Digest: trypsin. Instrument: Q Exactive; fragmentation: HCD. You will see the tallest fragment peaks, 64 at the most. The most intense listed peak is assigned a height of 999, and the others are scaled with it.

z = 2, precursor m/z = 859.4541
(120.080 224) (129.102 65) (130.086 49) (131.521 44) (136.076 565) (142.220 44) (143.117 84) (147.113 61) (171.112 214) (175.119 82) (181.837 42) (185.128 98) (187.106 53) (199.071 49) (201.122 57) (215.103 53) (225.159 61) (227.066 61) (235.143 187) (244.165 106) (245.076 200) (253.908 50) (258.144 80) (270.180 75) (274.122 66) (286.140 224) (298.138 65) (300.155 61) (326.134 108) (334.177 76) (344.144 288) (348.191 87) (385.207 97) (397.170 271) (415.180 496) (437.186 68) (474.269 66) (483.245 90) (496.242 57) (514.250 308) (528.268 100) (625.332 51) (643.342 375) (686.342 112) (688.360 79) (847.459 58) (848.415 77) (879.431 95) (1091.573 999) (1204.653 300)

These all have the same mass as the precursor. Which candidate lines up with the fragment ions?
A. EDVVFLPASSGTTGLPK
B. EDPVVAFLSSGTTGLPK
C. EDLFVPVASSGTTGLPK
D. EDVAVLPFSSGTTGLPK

D
Totals of matched b and y ions: 5 for A, 4 for B, 4 for C and 9 for D.

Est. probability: 99%
Fragment ions: 1091.573 is y11 | 415.180 is b4 | 514.250 is b5 | 1204.653 is y12 | 344.144 is b3 | 397.170 is b4-H2O | 286.140 is int. DVA | 120.080 is imm F | 171.112 is int. VA | 245.076 is b2 | 326.134 is b3-H2O | 244.165 is y2 | 385.207 is int. DVAV | 143.117 is int. VA-CO | 270.180 is int. VAV | 129.102 is y1-H2O | 147.113 is y1 | 227.066 is b2-H2O | 847.459 is y9 | 496.242 is b5-H2O | 187.106 is int. DV-CO | 215.103 is int. DV | 130.086 is y1-NH3